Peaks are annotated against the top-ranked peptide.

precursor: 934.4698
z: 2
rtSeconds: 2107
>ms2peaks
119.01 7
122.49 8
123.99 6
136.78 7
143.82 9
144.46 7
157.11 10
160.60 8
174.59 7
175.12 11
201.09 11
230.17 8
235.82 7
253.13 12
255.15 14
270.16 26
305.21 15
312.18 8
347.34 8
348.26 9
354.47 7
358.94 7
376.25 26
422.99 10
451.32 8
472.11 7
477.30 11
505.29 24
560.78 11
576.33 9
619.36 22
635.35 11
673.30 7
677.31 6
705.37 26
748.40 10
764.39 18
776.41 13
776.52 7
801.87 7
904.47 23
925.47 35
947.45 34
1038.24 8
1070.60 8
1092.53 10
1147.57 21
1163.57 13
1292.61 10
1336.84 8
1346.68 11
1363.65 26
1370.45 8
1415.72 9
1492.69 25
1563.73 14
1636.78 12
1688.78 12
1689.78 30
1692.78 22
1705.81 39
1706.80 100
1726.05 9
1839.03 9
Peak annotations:
| m/z | ion |
|---|---|
| 157.11 | y1-H2O |
| 175.12 | y1 |
| 270.16 | y2-H2O |
| 305.21 | cleaved tag |
| 348.26 | a1 |
| 376.25 | b1 |
| 477.30 | a2 |
| 505.29 | b2 |
| 576.33 | b3 |
| 635.35 | y5 |
| 705.37 | b4 |
| 764.39 | y6 |
| 776.41 | b5 |
| 904.47 | b6 |
| 925.47 | parent-H2O 2+ |
| 947.45 | y8-NH3 |
| 1092.53 | y9 |
| 1163.57 | y10 |
| 1292.61 | y11 |
| 1346.68 | b10 |
| 1363.65 | y12 |
| 1492.69 | y13 |
ID: (+304.21)-AEAEAQAEELSFP(+15.99)R (low)

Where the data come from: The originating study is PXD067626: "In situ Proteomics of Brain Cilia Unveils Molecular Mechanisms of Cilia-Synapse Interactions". This one is from Mus musculus. The sample: extract: streptavidin-enriched biotinylated proteins; fraction: fraction 2. Proteolysis: trypsin. Fragmentation used: HCD.